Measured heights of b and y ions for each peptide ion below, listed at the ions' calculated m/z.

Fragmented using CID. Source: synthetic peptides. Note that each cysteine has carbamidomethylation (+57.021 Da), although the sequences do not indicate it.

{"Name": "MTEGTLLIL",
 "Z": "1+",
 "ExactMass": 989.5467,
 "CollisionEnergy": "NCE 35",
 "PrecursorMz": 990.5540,
 "data": [[358.27, 53, "y3"], [471.35, 105, "y4"], [520.21, 110, "b5"], [633.29, 221, "b6"], [746.38, 737, "b7"], [859.46, 999, "b8"], [859.51, 999, "y8"]]}

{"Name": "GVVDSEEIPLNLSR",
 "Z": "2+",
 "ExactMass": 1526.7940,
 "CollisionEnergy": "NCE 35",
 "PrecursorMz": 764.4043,
 "data": [[256.17, 17, "b3"], [262.15, 18, "y2"], [371.19, 25, "b4"], [375.24, 33, "y3"], [458.22, 48, "b5"], [471.27, 20, "y8++"], [489.28, 57, "y4"], [535.80, 20, "y9++"], [579.31, 12, "y10++"], [587.27, 50, "b6"], [602.36, 21, "y5"], [686.36, 104, "y12++"], [699.41, 999, "y6"], [716.31, 214, "b7"], [812.50, 152, "y7"], [829.39, 804, "b8"], [926.45, 18, "b9"], [941.54, 69, "y8"], [1039.53, 59, "b10"], [1070.58, 35, "y9"], [1153.57, 61, "b11"], [1157.62, 25, "y10"], [1266.66, 35, "b12"], [1272.64, 37, "y11"], [1353.69, 34, "b13"], [1371.71, 4, "y12"]]}

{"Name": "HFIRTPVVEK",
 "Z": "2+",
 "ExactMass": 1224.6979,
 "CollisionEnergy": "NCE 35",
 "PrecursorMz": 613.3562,
 "data": [[276.16, 165, "y2"], [285.13, 297, "b2"], [286.18, 73, "y5++"], [328.19, 6, "b5++"], [375.22, 163, "y3"], [398.22, 38, "b3"], [426.25, 124, "b7++"], [471.29, 38, "y8++"], [474.29, 25, "y4"], [475.78, 373, "b8++"], [540.30, 999, "b9++"], [544.83, 215, "y9++"], [554.32, 104, "b4"], [571.34, 184, "y5"], [655.37, 85, "b5"], [672.39, 66, "y6"], [752.42, 8, "b6"], [828.49, 117, "y7"], [851.49, 380, "b7"], [941.58, 438, "y8"], [950.56, 688, "b8"], [1079.60, 416, "b9"], [1088.65, 211, "y9"]]}

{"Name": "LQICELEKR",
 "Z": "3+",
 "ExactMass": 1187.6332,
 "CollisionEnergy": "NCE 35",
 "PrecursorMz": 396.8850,
 "data": [[152.11, 26, "y2++"], [175.12, 29, "y1"], [216.63, 2, "y3++"], [242.15, 999, "b2"], [273.17, 87, "y4++"], [303.21, 173, "y2"], [355.23, 72, "b3"], [432.26, 39, "y3"], [515.26, 11, "b4"], [538.28, 739, "y8++"], [545.34, 32, "y4"], [644.31, 24, "b5"], [674.38, 59, "y5"], [757.39, 6, "b6"], [834.41, 14, "y6"], [886.43, 11, "b7"], [947.50, 1, "y7"]]}

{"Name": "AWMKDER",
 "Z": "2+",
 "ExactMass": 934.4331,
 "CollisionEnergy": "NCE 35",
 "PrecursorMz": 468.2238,
 "data": [[175.12, 372, "y1"], [258.12, 396, "b2"], [259.13, 46, "b4++"], [274.15, 77, "y4++"], [304.16, 999, "y2"], [339.67, 196, "y5++"], [381.17, 154, "b6++"], [389.16, 216, "b3"], [419.19, 317, "y3"], [432.71, 400, "y6++"], [517.26, 97, "b4"], [547.28, 358, "y4"], [632.29, 785, "b5"], [678.32, 609, "y5"], [761.33, 241, "b6"]]}

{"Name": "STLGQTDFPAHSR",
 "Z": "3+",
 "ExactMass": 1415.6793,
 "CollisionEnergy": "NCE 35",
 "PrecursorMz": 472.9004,
 "data": [[175.12, 5, "y1"], [189.09, 80, "b2"], [200.11, 5, "y3++"], [262.15, 9, "y2"], [284.15, 142, "y5++"], [302.17, 11, "b3"], [357.69, 260, "y6++"], [359.19, 16, "b4"], [399.21, 18, "y3"], [415.20, 32, "y7++"], [465.73, 72, "y8++"], [470.25, 4, "y4"], [487.25, 8, "b5"], [529.75, 60, "y9++"], [558.27, 602, "y10++"], [567.30, 49, "y5"], [578.28, 22, "b11++"], [588.30, 7, "b6"], [614.81, 999, "y11++"], [665.33, 10, "y12++"], [703.33, 39, "b7"], [714.37, 12, "y6"], [829.40, 3, "y7"], [850.39, 3, "b8"], [930.44, 4, "y8"]]}

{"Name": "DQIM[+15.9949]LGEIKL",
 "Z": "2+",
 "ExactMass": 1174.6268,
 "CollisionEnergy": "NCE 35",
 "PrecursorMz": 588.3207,
 "data": [[244.09, 247, "b2"], [260.20, 368, "y2"], [280.18, 1, "y5++"], [336.72, 1, "y6++"], [357.18, 106, "b3"], [373.28, 180, "y3"], [410.24, 7, "y7++"], [466.78, 86, "y8++"], [502.32, 100, "y4"], [504.21, 214, "b4"], [522.77, 112, "b9++"], [530.81, 23, "y9++"], [559.34, 283, "y5"], [617.30, 211, "b5"], [672.43, 273, "y6"], [674.32, 106, "b6"], [803.36, 249, "b7"], [819.46, 434, "y7"], [916.44, 999, "b8"], [932.55, 470, "y8"], [1044.54, 53, "b9"], [1060.61, 1, "y9"]]}

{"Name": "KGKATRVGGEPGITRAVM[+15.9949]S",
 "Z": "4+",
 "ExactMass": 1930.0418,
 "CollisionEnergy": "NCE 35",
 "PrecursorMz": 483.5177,
 "data": [[162.77, 1, "b5+++"], [186.12, 1, "b2"], [193.13, 1, "b4++"], [247.83, 1, "b7+++"], [253.09, 40, "y2"], [266.84, 1, "b8+++"], [285.84, 1, "b9+++"], [290.15, 1, "y5++"], [314.22, 2, "b3"], [321.71, 1, "b6++"], [328.86, 2, "b10+++"], [340.67, 19, "y6++"], [352.15, 12, "y3"], [361.21, 12, "b11+++"], [371.24, 7, "b7++"], [380.22, 24, "b12+++"], [385.26, 3, "b4"], [397.22, 10, "y7++"], [399.75, 2, "b8++"], [417.91, 97, "b13+++"], [423.19, 7, "y4"], [425.73, 1, "y8++"], [428.26, 4, "b9++"], [451.59, 43, "b14+++"], [486.30, 1, "b5"], [492.78, 28, "b10++"], [503.63, 65, "b15+++"], [516.27, 2, "y15+++"], [527.31, 144, "b16+++"], [538.77, 3, "y10++"], [539.95, 5, "y16+++"], [541.31, 4, "b11++"], [560.33, 246, "b17+++"], [567.28, 7, "y11++"], [569.82, 183, "b12++"], [579.29, 12, "y5"], [595.80, 42, "y12++"], [609.34, 999, "b18+++"], [626.36, 116, "b13++"], [642.40, 1, "b6"], [645.33, 1, "y13++"], [676.89, 2, "b14++"], [680.34, 57, "y6"], [723.38, 1, "y14++"], [741.47, 1, "b7"], [754.94, 1, "b15++"], [773.90, 1, "y15++"], [793.42, 3, "y7"], [809.42, 1, "y16++"], [850.45, 1, "y8"], [947.50, 1, "y9"], [984.56, 1, "b10"], [1081.61, 1, "b11"], [1133.56, 1, "y11"], [1138.63, 1, "b12"]]}

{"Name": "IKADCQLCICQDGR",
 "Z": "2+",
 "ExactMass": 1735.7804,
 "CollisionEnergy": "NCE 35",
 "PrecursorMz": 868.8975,
 "data": [[242.19, 16, "b2"], [347.17, 201, "y3"], [415.22, 64, "b7++"], [428.25, 197, "b4"], [475.23, 221, "y4"], [495.23, 90, "b8++"], [511.23, 58, "y8++"], [575.26, 117, "y9++"], [588.28, 100, "b5"], [635.26, 645, "y5"], [695.82, 119, "b11++"], [712.79, 121, "y11++"], [716.34, 144, "b6"], [748.31, 386, "y12++"], [748.34, 386, "y6"], [753.33, 100, "b12++"], [781.84, 79, "b13++"], [812.36, 622, "y13++"], [829.42, 452, "b7"], [908.37, 999, "y7"], [989.45, 115, "b8"], [1021.46, 303, "y8"], [1102.54, 389, "b9"], [1149.51, 186, "y9"], [1262.57, 165, "b10"], [1309.54, 664, "y10"], [1390.63, 48, "b11"], [1424.57, 465, "y11"], [1495.61, 498, "y12"], [1505.65, 640, "b12"], [1562.68, 123, "b13"]]}

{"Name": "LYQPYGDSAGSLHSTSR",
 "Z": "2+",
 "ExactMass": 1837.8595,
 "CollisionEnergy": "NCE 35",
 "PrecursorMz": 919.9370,
 "data": [[262.15, 3, "y2"], [277.15, 21, "b2"], [363.20, 24, "y3"], [405.21, 74, "b3"], [422.72, 2, "y8++"], [450.23, 112, "y4"], [458.24, 4, "y9++"], [501.75, 25, "y10++"], [502.27, 25, "b4"], [559.27, 8, "y11++"], [587.29, 185, "y5"], [665.33, 26, "b5"], [669.31, 28, "y13++"], [695.33, 3, "b13++"], [700.37, 87, "y6"], [717.83, 999, "y14++"], [722.35, 25, "b6"], [738.84, 2, "b14++"], [781.86, 131, "y15++"], [787.41, 60, "y7"], [789.37, 8, "b15++"], [832.88, 6, "b16++"], [837.38, 87, "b7"], [844.43, 201, "y8"], [863.40, 55, "y16++"], [915.46, 8, "y9"], [995.45, 48, "b9"], [1002.50, 349, "y10"], [1052.47, 11, "b10"], [1117.52, 82, "y11"], [1139.50, 18, "b11"], [1174.54, 216, "y12"], [1252.58, 39, "b12"], [1337.61, 63, "y13"], [1389.64, 103, "b13"], [1434.66, 879, "y14"], [1476.68, 23, "b14"], [1562.72, 13, "y15"], [1577.72, 15, "b15"], [1664.76, 13, "b16"]]}

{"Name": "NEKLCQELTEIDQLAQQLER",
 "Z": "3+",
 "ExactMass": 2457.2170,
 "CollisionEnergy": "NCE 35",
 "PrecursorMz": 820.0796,
 "data": [[243.14, 7, "b4++"], [244.09, 24, "b2"], [273.16, 2, "y4++"], [304.16, 358, "y2"], [337.19, 17, "y5++"], [372.19, 57, "b3"], [387.18, 4, "b6++"], [417.25, 280, "y3"], [429.25, 20, "y7++"], [451.71, 2, "b7++"], [485.27, 65, "b4"], [493.27, 31, "y8++"], [508.25, 18, "b8++"], [545.30, 557, "y4"], [550.79, 29, "y9++"], [558.77, 43, "b9++"], [607.33, 51, "y10++"], [623.29, 170, "b10++"], [645.30, 38, "b5"], [673.36, 621, "y5"], [679.83, 227, "b11++"], [722.38, 27, "y12++"], [737.35, 198, "b12++"], [744.40, 999, "y6"], [773.36, 77, "b6"], [778.92, 41, "y13++"], [801.38, 401, "b13++"], [857.48, 782, "y7"], [857.92, 782, "b14++"], [893.44, 616, "b15++"], [902.40, 100, "b7"], [907.47, 17, "y15++"], [957.47, 772, "b16++"], [985.54, 132, "y8"], [987.48, 71, "y16++"], [1015.49, 125, "b8"], [1021.50, 546, "b17++"], [1044.03, 23, "y17++"], [1100.57, 216, "y9"], [1108.07, 27, "y18++"], [1116.54, 95, "b9"], [1213.65, 51, "y10"], [1245.58, 90, "b10"], [1342.70, 26, "y11"], [1358.66, 44, "b11"], [1443.74, 11, "y12"], [1473.69, 41, "b12"], [1556.83, 2, "y13"], [1601.75, 6, "b13"], [1714.83, 4, "b14"], [1785.87, 17, "b15"]]}

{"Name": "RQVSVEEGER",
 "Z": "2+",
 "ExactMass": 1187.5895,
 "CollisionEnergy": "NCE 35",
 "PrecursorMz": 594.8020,
 "data": [[175.12, 217, "y1"], [285.17, 38, "b2"], [304.16, 17, "y2"], [310.14, 13, "y5++"], [350.19, 8, "b6++"], [361.18, 604, "y3"], [384.24, 67, "b3"], [403.19, 3, "y7++"], [443.22, 25, "b8++"], [471.27, 69, "b4"], [490.23, 663, "y4"], [507.75, 54, "b9++"], [516.75, 36, "y9++"], [570.34, 223, "b5"], [619.27, 56, "y5"], [699.38, 878, "b6"], [718.34, 106, "y6"], [805.37, 181, "y7"], [828.42, 836, "b7"], [885.44, 166, "b8"], [904.44, 263, "y8"], [1014.49, 999, "b9"], [1032.50, 494, "y9"]]}

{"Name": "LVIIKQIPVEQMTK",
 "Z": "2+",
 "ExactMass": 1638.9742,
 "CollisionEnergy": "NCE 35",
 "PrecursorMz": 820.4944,
 "data": [[248.16, 12, "y2"], [326.24, 237, "b3"], [379.20, 40, "y3"], [416.72, 16, "y7++"], [439.33, 125, "b4"], [453.31, 9, "b8++"], [473.26, 20, "y8++"], [502.85, 20, "b9++"], [507.26, 138, "y4"], [537.29, 12, "y9++"], [567.37, 106, "b10++"], [567.42, 106, "b5"], [601.33, 128, "y10++"], [631.40, 69, "b11++"], [636.30, 82, "y5"], [657.88, 276, "y11++"], [695.48, 271, "b6"], [714.42, 265, "y12++"], [735.37, 68, "y6"], [747.44, 81, "b13++"], [808.57, 455, "b7"], [832.42, 999, "y7"], [905.62, 26, "b8"], [945.51, 481, "y8"], [1004.69, 59, "b9"], [1073.57, 708, "y9"], [1133.73, 129, "b10"], [1201.66, 400, "y10"], [1261.79, 95, "b11"], [1314.74, 89, "y11"], [1392.83, 40, "b12"], [1427.83, 35, "y12"], [1493.88, 112, "b13"]]}

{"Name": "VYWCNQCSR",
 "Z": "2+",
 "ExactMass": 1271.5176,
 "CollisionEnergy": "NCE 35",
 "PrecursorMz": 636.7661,
 "data": [[262.15, 50, "y2"], [263.14, 70, "b2"], [422.18, 127, "y3"], [449.22, 68, "b3"], [505.70, 999, "y7++"], [550.24, 97, "y4"], [587.23, 178, "y8++"], [609.25, 91, "b4"], [664.28, 170, "y5"], [723.29, 22, "b5"], [824.31, 275, "y6"], [851.35, 38, "b6"], [1010.39, 348, "y7"], [1011.38, 125, "b7"], [1098.41, 23, "b8"], [1173.46, 6, "y8"]]}